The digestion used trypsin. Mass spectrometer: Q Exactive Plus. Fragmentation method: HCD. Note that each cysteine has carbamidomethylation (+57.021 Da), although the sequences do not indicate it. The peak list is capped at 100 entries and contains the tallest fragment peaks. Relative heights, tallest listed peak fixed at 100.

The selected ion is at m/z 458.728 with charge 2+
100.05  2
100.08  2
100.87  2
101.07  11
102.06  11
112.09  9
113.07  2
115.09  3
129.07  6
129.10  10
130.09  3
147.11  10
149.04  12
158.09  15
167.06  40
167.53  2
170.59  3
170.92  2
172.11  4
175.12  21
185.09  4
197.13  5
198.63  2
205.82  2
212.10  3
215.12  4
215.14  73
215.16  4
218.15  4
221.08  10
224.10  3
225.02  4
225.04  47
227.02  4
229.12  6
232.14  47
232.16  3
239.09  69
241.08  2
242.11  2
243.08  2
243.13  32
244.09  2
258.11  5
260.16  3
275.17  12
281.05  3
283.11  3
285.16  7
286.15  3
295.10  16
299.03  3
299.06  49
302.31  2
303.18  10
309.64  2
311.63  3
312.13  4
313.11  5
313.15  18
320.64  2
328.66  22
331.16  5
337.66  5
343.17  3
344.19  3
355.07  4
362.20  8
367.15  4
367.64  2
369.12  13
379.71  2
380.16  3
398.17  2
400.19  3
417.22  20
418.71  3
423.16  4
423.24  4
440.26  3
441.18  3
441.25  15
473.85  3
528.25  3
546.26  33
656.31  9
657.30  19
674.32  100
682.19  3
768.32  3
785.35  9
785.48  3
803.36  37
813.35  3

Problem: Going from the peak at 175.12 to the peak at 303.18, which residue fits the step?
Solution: A residue mass of 128.06, that of glutamine (Q), matches the observed gap of 128.06.

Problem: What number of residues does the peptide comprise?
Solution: A total of 7 residues.

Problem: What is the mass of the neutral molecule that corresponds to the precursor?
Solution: 915.441 Da [(m/z − 1.00728) × 2].

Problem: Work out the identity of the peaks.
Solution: 175.12 is y1 +R, 303.18 is y2 +Q, 417.22 is y3 +N, 546.26 is y4 +E, 674.32 is y5 +Q, 337.66 is y5++, 803.36 is y6 +E, 243.13 is b2 +LE, 158.09 is y1-NH3, 286.15 is y2-NH3, 400.19 is y3-NH3, 528.25 is y4-H2O, 656.31 is y5-H2O, 657.30 is y5-NH3, 328.66 is y5-H2O++, 785.35 is y6-H2O, 215.14 is a2, 244.09 is internal-EN, 258.11 is internal-EQ, 101.07 is Imm-Q, 102.06 is Imm-E, 112.09 is Imm-R-NH3

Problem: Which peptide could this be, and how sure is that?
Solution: {"LEQENQR": "99%"}

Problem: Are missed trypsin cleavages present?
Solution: None present.

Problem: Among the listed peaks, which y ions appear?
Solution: y1, y2, y3, y4, y5 and y6.